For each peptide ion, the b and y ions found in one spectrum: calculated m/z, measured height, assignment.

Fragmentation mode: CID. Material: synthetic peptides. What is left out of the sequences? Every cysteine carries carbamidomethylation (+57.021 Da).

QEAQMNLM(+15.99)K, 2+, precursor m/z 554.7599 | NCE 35
* 258.1085  25.0 <b2>
* 294.1482  25.0 <y2>
* 390.6908  50.0 <y6 2+>
* 407.2323  50.0 <y3>
* 426.2093  50.0 <y7 2+>
* 490.7306  25.0 <y8 2+>
* 521.2752  75.0 <y4>
* 652.3157  100.0 <y5>
* 780.3743  25.0 <y6>
* 851.4114  100.0 <y7>
* 962.4070  25.0 <b8>
* 980.4540  50.0 <y8>

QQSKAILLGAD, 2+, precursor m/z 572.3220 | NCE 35
* 205.0819  7.0 <y2>
* 257.1244  4.0 <b2>
* 262.1034  36.0 <y3>
* 272.1479  1.0 <b5 2+>
* 344.1565  3.0 <b3>
* 375.1874  38.0 <y4>
* 385.2320  2.0 <b7 2+>
* 441.7740  18.0 <b8 2+>
* 444.2635  1.0 <y9 2+>
* 470.2847  12.0 <b9 2+>
* 472.2514  4.0 <b4>
* 488.2715  54.0 <y5>
* 505.8033  100.0 <b10 2+>
* 508.2928  3.0 <y10 2+>
* 543.2885  3.0 <b5>
* 601.3555  8.0 <y6>
* 656.3726  11.0 <b6>
* 672.3926  4.0 <y7>
* 769.4567  15.0 <b7>
* 800.4876  4.0 <y8>
* 882.5407  22.0 <b8>
* 887.5197  14.0 <y9>
* 939.5622  2.0 <b9>
* 1010.5993  2.0 <b10>

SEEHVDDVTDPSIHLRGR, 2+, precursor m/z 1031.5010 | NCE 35
* 483.1834  2.0 <b4>
* 582.2518  5.0 <b5>
* 683.3653  2.0 <y12 2+>
* 697.2787  7.0 <b6>
* 812.3057  9.0 <b7>
* 858.9424  5.0 <y15 2+>
* 911.3741  12.0 <b8>
* 923.4637  4.0 <y16 2+>
* 935.5533  100.0 <y8>
* 987.9850  4.0 <y17 2+>
* 1012.4218  3.0 <b9>
* 1127.4487  71.0 <b10>
* 1250.6964  9.0 <y11>
* 1365.7234  8.0 <y12>

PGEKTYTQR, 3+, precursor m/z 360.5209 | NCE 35
* 155.0815  14.0 <b2>
* 175.1190  16.0 <y1>
* 202.6162  1.0 <y3 2+>
* 257.1370  4.0 <b5 2+>
* 284.1241  11.0 <b3>
* 303.1775  13.0 <y2>
* 334.6718  2.0 <y5 2+>
* 338.6687  4.0 <b6 2+>
* 389.1925  3.0 <b7 2+>
* 398.7192  10.0 <y6 2+>
* 404.2252  31.0 <y3>
* 412.2191  24.0 <b4>
* 453.2218  2.0 <b8 2+>
* 463.2405  7.0 <y7 2+>
* 491.7513  100.0 <y8 2+>
* 513.2667  2.0 <b5>
* 567.2885  15.0 <y4>
* 668.3362  10.0 <y5>

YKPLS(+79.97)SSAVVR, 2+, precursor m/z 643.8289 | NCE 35
* 266.1661  1.0 <y5 2+>
* 274.1874  3.0 <y2>
* 292.1656  31.0 <b2>
* 373.2558  3.0 <y3>
* 378.6700  2.0 <b6 2+>
* 389.2183  1.0 <b3>
* 444.2929  3.0 <y4>
* 449.7233  10.0 <y8 2+>
* 457.7046  2.0 <b8 2+>
* 498.2497  46.0 <y9 2+>
* 502.3024  3.0 <b4>
* 507.2388  2.0 <b9 2+>
* 531.3250  5.0 <y5>
* 556.7730  2.0 <b10 2+>
* 562.2972  4.0 <y10 2+>
* 618.3569  4.0 <y6>
* 669.3008  3.0 <b5>
* 785.3553  5.0 <y7>
* 843.3648  2.0 <b7>
* 898.4394  14.0 <y8>
* 914.4019  2.0 <b8>
* 995.4921  100.0 <y9>
* 1013.4703  3.0 <b9>
* 1112.5387  4.0 <b10>

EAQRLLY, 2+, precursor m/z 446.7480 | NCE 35
* 182.0812  100.0 <y1>
* 201.0870  2.5 <b2>
* 295.1652  13.6 <y2>
* 299.6690  2.5 <b5 2+>
* 346.7081  2.5 <y5 2+>
* 356.2110  17.3 <b6 2+>
* 382.2267  3.7 <y6 2+>
* 408.2493  3.7 <y3>
* 485.2467  2.5 <b4>
* 564.3504  6.2 <y4>
* 598.3307  8.6 <b5>
* 692.4090  9.9 <y5>
* 711.4148  87.6 <b6>

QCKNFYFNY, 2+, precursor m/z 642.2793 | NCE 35
* 289.0965  14.3 <b2>
* 296.1241  100.0 <y2>
* 443.1925  100.0 <y3>
* 551.7424  85.7 <b8 2+>
* 606.2559  71.4 <y4>
* 678.3028  28.6 <b5>
* 753.3243  14.3 <y5>
* 841.3661  57.1 <b6>
* 988.4346  71.4 <b7>
* 995.4622  28.6 <y7>

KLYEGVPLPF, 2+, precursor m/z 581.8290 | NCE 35
* 263.1390  77.0 <y2>
* 376.2231  2.0 <y3>
* 405.2496  2.0 <b3>
* 450.7631  1.0 <b8 2+>
* 473.2758  45.0 <y4>
* 499.2895  16.0 <b9 2+>
* 534.2922  5.0 <b4>
* 572.3442  13.0 <y5>
* 629.3657  3.0 <y6>
* 690.3821  58.0 <b6>
* 758.4083  2.0 <y7>
* 787.4349  2.0 <b7>
* 900.5189  100.0 <b8>

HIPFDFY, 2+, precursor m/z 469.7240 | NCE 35
* 182.0812  50.0 <y1>
* 329.1496  19.0 <y2>
* 348.2030  10.0 <b3>
* 379.1870  6.0 <b6 2+>
* 444.1765  7.0 <y3>
* 495.2714  12.0 <b4>
* 591.2449  12.0 <y4>
* 610.2984  20.0 <b5>
* 757.3668  100.0 <b6>

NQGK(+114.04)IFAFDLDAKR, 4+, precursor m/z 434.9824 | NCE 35
* 175.1190  3.0 <y1>
* 187.6292  8.0 <y3 2+>
* 243.1088  15.0 <b2>
* 271.6377  7.0 <b4 2+>
* 288.8240  2.0 <y7 3+>
* 300.1302  3.0 <b3>
* 301.6847  24.0 <y5 2+>
* 303.2139  2.0 <y2>
* 312.5030  5.0 <y8 3+>
* 328.1797  30.0 <b5 2+>
* 359.1981  10.0 <y6 2+>
* 361.5258  54.0 <y9 3+>
* 374.2510  4.0 <y3>
* 399.2205  15.0 <y10 3+>
* 401.7140  22.0 <b6 2+>
* 468.2509  88.0 <y8 2+>
* 479.9331  6.0 <y11 3+>
* 489.2780  12.0 <y4>
* 498.9403  96.0 <y12 3+>
* 510.7667  2.0 <b8 2+>
* 521.6036  3.0 <b13 3+>
* 542.2681  100.0 <b4>
* 568.2802  5.0 <b9 2+>
* 598.3271  13.0 <y10 2+>
* 602.3621  8.0 <y5>
* 655.3522  14.0 <b5>
* 682.3357  5.0 <b11 2+>
* 717.3890  2.0 <y6>
* 802.4206  1.0 <b6>

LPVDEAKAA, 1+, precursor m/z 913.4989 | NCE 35
* 289.1870  1.0 <y3>
* 360.2242  2.0 <y4>
* 425.2395  6.0 <b4>
* 489.2667  4.0 <y5>
* 554.2820  12.0 <b5>
* 604.2937  8.0 <y6>
* 625.3192  37.0 <b6>
* 703.3621  2.0 <y7>
* 753.4141  84.0 <b7>
* 800.4149  4.0 <y8>
* 824.4512  100.0 <b8>

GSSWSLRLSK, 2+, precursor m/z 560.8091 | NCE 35
* 232.0928  3.0 <b3>
* 234.1448  14.0 <y2>
* 347.2289  15.0 <y3>
* 352.2267  2.0 <y6 2+>
* 387.6983  3.0 <b7 2+>
* 418.1721  2.0 <b4>
* 444.2403  1.0 <b8 2+>
* 445.2664  46.0 <y7 2+>
* 487.7563  8.0 <b9 2+>
* 488.7823  90.0 <y8 2+>
* 503.3300  26.0 <y4>
* 505.2041  4.0 <b5>
* 532.2984  18.0 <y9 2+>
* 616.4141  32.0 <y5>
* 618.2882  2.0 <b6>
* 703.4461  100.0 <y6>
* 774.3893  31.0 <b7>
* 887.4734  33.0 <b8>
* 889.5254  25.0 <y7>
* 974.5054  47.0 <b9>
* 976.5574  10.0 <y8>